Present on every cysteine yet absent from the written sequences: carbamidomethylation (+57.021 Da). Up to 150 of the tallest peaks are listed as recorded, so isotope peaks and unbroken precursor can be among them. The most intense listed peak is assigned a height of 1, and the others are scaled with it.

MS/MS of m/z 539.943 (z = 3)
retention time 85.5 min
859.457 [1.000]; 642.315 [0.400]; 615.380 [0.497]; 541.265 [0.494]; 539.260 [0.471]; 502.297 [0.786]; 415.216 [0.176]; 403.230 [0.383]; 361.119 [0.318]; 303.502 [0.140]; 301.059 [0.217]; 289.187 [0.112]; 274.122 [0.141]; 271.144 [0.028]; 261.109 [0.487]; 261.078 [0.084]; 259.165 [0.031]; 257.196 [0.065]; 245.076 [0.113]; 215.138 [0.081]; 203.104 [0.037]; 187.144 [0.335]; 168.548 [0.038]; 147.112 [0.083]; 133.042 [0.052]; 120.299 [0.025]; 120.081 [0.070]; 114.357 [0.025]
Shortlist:
1. TIAECLADELVNAAK: very strong
Elemental formula: C68H116N18O25S
Calculated monoisotopic mass: 1616.8080 Da
Bond coverage: 8 of 14
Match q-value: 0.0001
From protein: Small ribosomal subunit protein uS7 domain-containing protein (CHLRE_06g290950v5, A0A2K3DQA6)
Protein's organism: Chlamydomonas reinhardtii
Neutral mass: 1616.807 Da
Order not fixed by the main ion series: T1-I2, A3-E4, C5-A7, D8-E9
Peak assignments: 147.11: y(1); 289.19: y(3); 403.23: y(4); 502.30: y(5); 615.38: y(6); 859.46: y(8); 215.14: b(2); 415.22: b(4); 187.14: a(2); 245.08: DE internal; 274.12: CL internal; 361.12: AEC internal; 133.04: immonium C(cam)

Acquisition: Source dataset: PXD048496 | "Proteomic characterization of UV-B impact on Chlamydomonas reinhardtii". The sample comes from Chlamydomonas reinhardtii. Experimental condition: material: cells, membrane-enriched pellet; treatment: control (UV-B blocked); time: 16 h; medium: High Salt Medium. The enzyme used for digestion was trypsin. Spectra from Q Exactive HF.